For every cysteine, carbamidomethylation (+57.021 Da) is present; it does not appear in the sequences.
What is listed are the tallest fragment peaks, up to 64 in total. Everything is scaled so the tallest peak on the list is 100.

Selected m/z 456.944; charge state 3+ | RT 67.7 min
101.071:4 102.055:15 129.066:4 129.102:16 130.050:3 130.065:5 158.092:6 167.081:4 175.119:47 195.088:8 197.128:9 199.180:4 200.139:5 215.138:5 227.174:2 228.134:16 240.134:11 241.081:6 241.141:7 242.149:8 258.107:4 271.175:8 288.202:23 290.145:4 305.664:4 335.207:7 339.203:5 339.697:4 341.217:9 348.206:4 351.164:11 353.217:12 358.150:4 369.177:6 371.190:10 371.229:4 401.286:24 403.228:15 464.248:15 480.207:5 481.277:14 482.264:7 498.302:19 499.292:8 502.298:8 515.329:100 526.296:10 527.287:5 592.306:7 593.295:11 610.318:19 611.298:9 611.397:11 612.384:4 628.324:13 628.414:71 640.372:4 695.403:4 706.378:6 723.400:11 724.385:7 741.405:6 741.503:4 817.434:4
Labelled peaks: y1 +R (175.119); y2 +L (288.202); y3 +L (401.286); y4 +N (515.329); y5 +L (628.414); y6 +I (741.503); b3 +EKL (371.229); b4 +Q (499.292); b5 +E (628.324); b6 +I (741.405); y1-NH3 (158.092); y2-NH3 (271.175); y4-NH3 (498.302); y5-NH3 (611.397); b2-H2O (240.134); b3-H2O (353.217); b4-H2O (481.277); b4-NH3 (482.264); b4-H2O²⁺ (241.141); b5-H2O (610.318); b5-NH3 (611.298); b5-H2O²⁺ (305.664); b6-H2O (723.400); b6-NH3 (724.385); a1 (102.055); int(IL-CO) (199.180); int(LN-CO) (200.139); int(IL) (227.174); int(LN) (228.134); int(LQ) (242.149); int(QE) (258.107); int(ILN) (341.217); int(LQE) (371.190); imm(Q) (101.071)
Likeliest peptide: EKLQEILNLLR, probability 99%
Source protein: Probable E3 ubiquitin-protein ligase TRIML1 (TRIML1, Q8N9V2) | Protein positions: 137-147 | Precursor neutral mass: 1367.810 Da | Order not shown by the fragments: E1-L3

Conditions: Species: Homo sapiens. The proteins underwent trypsin digestion. Fragmentation | HCD.